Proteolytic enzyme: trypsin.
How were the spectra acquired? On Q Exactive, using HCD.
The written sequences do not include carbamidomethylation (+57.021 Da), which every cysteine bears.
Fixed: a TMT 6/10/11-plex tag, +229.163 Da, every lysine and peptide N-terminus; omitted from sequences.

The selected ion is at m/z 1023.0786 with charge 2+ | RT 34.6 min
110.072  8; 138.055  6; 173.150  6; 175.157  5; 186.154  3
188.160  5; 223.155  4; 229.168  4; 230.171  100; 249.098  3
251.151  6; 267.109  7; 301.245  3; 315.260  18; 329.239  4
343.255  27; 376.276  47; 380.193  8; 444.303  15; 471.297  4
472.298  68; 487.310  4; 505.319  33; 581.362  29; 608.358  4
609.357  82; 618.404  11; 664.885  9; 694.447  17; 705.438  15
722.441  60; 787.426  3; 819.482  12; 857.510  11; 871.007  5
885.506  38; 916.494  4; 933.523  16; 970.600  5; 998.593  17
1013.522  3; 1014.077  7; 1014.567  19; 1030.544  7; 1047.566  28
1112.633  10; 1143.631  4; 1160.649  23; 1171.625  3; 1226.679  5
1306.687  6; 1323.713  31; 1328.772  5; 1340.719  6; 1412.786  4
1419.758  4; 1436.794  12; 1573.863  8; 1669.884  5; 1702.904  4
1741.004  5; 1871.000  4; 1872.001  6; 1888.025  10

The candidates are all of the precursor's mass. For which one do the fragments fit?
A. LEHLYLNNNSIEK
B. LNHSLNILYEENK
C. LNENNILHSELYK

A, namely LEHLYLNNNSIEK. Matching b and y ions: 23 for A, 4 for B and 4 for C.

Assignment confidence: 0.99
Peak annotations: y1 376.276; y2 505.319; y3 618.404; y4 705.438; y5 819.482; y6 933.523; y7 1047.566; y8 1160.649; y9 1323.713; y10 1436.794; y11 1573.863; y11(2+) 787.426; y12 1702.904; b1 343.255; b2 472.298; b3 609.357; b4 722.441; b5 885.506; b6 998.593; b7 1112.633; b8 1226.679; b9 1340.719; b12 1669.884; y2-H2O 487.310; y6-NH3 916.494; y7-NH3 1030.544; y8-NH3 1143.631; y9-NH3 1306.687; a1 315.260; a2 444.303; a3 581.362; a4 694.447; a5 857.510; a6 970.600; parent-H2O(2+) 1014.077; parent-NH3(2+) 1014.567; internal-HL-CO 223.155; internal-EH-H2O 249.098; internal-HL 251.151; internal-EH 267.109; internal-EHL 380.193; immonium H 110.072; cleaved tag 230.171